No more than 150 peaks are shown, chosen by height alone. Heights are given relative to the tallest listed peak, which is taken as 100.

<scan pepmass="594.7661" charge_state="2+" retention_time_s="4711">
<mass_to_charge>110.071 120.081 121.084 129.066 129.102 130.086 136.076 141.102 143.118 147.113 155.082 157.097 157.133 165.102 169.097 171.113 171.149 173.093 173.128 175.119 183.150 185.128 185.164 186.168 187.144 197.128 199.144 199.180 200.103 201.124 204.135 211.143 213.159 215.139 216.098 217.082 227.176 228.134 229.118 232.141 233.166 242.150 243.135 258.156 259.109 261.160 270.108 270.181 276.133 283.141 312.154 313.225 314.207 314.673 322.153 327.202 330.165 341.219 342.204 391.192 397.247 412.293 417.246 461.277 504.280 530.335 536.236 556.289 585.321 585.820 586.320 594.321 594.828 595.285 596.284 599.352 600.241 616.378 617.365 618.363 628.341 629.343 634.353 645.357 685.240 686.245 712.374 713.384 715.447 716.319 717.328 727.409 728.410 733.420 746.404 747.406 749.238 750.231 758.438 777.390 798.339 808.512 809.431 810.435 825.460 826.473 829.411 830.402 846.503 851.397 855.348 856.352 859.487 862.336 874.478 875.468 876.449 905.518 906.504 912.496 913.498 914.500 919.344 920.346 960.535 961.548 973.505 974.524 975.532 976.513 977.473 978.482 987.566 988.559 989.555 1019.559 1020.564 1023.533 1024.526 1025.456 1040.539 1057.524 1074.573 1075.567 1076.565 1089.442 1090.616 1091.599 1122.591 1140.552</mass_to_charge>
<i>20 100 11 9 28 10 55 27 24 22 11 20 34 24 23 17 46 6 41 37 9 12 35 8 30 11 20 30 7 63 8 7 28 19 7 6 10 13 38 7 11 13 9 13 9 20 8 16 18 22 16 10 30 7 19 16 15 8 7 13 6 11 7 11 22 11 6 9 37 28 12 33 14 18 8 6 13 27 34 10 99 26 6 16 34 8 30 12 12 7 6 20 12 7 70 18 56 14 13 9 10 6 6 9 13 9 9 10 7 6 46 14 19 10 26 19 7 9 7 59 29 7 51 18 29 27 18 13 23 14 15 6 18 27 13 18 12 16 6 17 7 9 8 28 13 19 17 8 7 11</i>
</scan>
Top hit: VGLGIC[Methylthio]YDM[Oxidation]R (0.90)
Molecular formula: C49H81N13O15S3; Precursor error: +3.3 ppm; Matched intensity: 17%; Cleavages seen: 8 of 9; Residues whose order the peaks leave open: Y7-D8
Peaks accounted for: 175.119 -> y1, 322.153 -> y2, 600.241 -> y4, 749.238 -> y5, 862.336 -> y6, 919.344 -> y7, 1089.442 -> y9, 157.097 -> b2, 270.181 -> b3, 327.202 -> b4, 258.156 -> y2-CH4SO, 685.240 -> y5-CH4SO, 855.348 -> y7-CH4SO, 1025.456 -> y9-CH4SO, 129.102 -> a2, 136.076 -> immonium Y, 686.245 -> y5-CH4SO isotope, 856.352 -> y7-CH4SO isotope, 920.346 -> y7 isotope

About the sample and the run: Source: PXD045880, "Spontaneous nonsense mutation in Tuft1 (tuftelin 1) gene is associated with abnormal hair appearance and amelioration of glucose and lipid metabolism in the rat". Species sampled: Rattus norvegicus. Experimental condition: strain: BXH6 recombinant inbred; material: liver; genotype: wild type. Digest: trypsin. The measurements used Orbitrap Exploris 480 as the mass spectrometer and HCD for fragmentation.